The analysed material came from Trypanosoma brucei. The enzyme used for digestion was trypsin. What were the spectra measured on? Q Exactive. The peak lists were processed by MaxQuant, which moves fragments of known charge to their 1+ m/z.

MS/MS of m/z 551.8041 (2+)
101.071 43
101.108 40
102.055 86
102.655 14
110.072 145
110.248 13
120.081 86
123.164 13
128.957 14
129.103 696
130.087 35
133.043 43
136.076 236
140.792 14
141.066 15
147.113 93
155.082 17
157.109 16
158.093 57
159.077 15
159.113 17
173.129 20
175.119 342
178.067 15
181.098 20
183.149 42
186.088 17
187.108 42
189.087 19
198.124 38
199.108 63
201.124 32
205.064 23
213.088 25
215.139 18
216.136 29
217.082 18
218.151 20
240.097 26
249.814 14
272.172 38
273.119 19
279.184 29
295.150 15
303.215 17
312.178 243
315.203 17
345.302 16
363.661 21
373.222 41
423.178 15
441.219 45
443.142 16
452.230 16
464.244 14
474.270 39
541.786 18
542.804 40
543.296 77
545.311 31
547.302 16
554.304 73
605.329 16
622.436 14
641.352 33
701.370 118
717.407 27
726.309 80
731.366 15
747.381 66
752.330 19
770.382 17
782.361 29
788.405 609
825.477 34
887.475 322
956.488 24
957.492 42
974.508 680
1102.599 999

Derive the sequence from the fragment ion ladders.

The neutral mass is 1101.594 Da for the 2+ precursor at m/z 551.8041.

The y ladder begins at 19.018 (water plus a proton) and is read from the C-terminus:
y1 175.119: +156.101 = R
y2 312.178: +137.059 = H
y3 441.219: +129.041 = E
y4 554.304: +113.085 = L/I
y5 701.370: +147.066 = F
y6 788.405: +87.035 = S
y7 887.475: +99.070 = V
y8 974.508: +87.033 = S
From the final y ion to the full peptide (MH+): 128.09 = K

b series, N-terminal residue first, counted from a proton (1.007):
b2 216.136: +215.129 = a gap that fits K + S (order open)
b3 315.203: +99.067 = V

KSVSFLEHR matches; calculated mass 1101.593 Da. Caveat: nothing in these steps tells L from I.

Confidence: high, 99%
Peak labels:
- y(1), 175.119
- y(2), 312.178
- y(3), 441.219
- y(4), 554.304
- y(5), 701.370
- y(6), 788.405
- y(7), 887.475
- y(8), 974.508
- b(2), 216.136
- b(3), 315.203
- y(1)-H2O, 157.109
- y(1)-NH3, 158.093
- y(2)-NH3, 295.150
- y(8)-H2O, 956.488
- y(8)-NH3, 957.492
- b(2)-H2O, 198.124
- b(2)-NH3, 199.108
- a(1), 101.108
- parent-H2O^2+, 542.804
- parent-NH3^2+, 543.296
- parent, 1102.599
- internal-SV-CO, 159.113
- internal-SV, 187.108
- immonium E, 102.055
- immonium H, 110.072
- immonium F, 120.081